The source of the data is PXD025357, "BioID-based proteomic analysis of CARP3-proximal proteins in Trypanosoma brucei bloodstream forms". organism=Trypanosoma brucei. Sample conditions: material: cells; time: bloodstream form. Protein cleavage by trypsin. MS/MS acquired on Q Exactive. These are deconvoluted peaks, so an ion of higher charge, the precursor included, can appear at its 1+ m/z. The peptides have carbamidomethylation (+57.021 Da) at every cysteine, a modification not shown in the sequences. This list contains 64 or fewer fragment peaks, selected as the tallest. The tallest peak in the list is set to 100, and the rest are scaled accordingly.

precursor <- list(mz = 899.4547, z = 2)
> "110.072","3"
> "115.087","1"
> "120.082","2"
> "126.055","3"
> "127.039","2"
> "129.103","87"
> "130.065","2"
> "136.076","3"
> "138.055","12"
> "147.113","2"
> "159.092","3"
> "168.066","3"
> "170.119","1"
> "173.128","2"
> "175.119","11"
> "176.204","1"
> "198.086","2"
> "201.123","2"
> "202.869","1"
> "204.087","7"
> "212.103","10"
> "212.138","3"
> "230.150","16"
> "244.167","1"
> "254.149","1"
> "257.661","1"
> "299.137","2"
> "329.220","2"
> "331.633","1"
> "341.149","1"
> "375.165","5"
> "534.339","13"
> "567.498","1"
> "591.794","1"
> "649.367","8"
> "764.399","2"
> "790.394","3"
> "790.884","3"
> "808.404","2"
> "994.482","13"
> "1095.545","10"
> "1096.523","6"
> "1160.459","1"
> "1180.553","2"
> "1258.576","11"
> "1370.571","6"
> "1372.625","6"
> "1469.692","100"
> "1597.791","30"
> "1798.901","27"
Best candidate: VTKPNYTTEDDFVLR (firm)
Mods: none
Calculated mass: 1796.8945 Da
Bonds covered: 10 of 14
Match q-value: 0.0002
Source protein: Uncharacterized protein (Tb09.211.0290, Q38ED2)
Location: 255-269
Annotation:
  175.12 y1
  534.34 y4
  649.37 y5
  764.40 y6
  994.48 y8
  1095.55 y9
  1258.58 y10
  1372.63 y11
  1469.69 y12
  1597.79 y13
  201.12 b2
  329.22 b3
  790.39 y13-H2O²⁺
  790.88 y13-NH3²⁺
  173.13 a2
  212.10 internal-PN
  212.14 internal-TK-H2O
  230.15 internal-TK
  375.17 internal-PNY
  120.08 imm. F
  136.08 imm. Y